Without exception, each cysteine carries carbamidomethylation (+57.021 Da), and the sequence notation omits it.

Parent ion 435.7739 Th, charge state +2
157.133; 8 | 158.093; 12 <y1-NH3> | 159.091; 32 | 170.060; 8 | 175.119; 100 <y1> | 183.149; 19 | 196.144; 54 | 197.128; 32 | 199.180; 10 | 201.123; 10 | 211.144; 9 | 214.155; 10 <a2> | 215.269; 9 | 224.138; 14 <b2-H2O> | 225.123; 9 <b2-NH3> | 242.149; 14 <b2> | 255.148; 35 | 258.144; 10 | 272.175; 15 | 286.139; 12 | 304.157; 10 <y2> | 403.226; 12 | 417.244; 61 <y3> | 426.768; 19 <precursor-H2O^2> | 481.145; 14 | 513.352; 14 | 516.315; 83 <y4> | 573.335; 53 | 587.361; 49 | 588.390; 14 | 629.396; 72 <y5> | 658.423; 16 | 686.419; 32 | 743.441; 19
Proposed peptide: QLLVLER
Posterior probability: 99%
Modified residues: none
Intensity explained: 45%
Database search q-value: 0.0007
Protein: Glycerol metabolism activator (agmR, P29369)
Position in protein: 160-166
Species: Pseudomonas aeruginosa
Measured neutral mass: 869.533 Da
Order taken from the database: Q1-L2

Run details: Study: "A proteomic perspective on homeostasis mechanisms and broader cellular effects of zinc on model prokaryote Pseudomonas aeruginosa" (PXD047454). Material from Pseudomonas aeruginosa PAO1 was analysed. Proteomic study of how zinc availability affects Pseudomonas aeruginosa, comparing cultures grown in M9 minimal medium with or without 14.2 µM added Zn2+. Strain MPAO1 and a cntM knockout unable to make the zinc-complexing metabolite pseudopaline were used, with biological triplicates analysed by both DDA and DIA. Cell pellets lysed in HEPES/SDS, benzonase, DTT/iodoacetamide, magnetic bead (SP3-like) clean-up, trypsin digestion; C18 nanoLC 240-min gradient on Q Exactive, DDA top10 and DIA 24 m/z windows. Sample conditions: material: cells; medium: M9 minimal medium; time: 16 h (mid-log phase). For digestion, trypsin was used. The mass spectrometer used for acquisition was Q Exactive.